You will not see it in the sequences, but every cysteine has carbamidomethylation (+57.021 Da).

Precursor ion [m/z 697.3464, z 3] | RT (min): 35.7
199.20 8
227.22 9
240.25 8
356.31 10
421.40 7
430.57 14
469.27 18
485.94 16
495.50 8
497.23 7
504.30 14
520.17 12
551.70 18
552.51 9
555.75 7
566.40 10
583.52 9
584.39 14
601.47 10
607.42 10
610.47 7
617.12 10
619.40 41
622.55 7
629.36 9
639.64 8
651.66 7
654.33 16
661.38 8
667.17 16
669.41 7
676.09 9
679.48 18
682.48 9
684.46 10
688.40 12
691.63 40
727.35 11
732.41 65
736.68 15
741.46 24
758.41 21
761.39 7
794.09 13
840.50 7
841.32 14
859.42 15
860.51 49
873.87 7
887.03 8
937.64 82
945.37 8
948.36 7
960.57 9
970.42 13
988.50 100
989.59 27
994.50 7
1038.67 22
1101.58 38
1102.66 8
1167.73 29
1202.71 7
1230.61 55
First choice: ERDDLETEIEKLDSLER, very high, 99%
Precursor error: -0.1 ppm | Matched intensity: 49% | Cleavages seen: 9 of 16 | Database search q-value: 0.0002 | Neutral mass: 2089.017 Da
Explained peaks:
b8: 988.50
y6: 732.41
b10: 1230.61
y7: 860.51
y5: 619.40
parent-H2O+++: 691.63
b9: 1101.58
b6-NH3: 741.46
b6: 758.41
b9++ or y9++: 551.70
y11++: 667.17
b12++: 736.68
b7: 859.42
y4: 504.30
b13++: 794.09
b8-H2O: 970.42
b5: 629.36
y8++: 495.50

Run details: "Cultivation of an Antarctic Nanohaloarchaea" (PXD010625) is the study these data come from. The peptides result from digestion with trypsin. The mass spectrometer was Orbitrap Fusion Lumos. The fragment scans are low resolution (about ±0.5 m/z).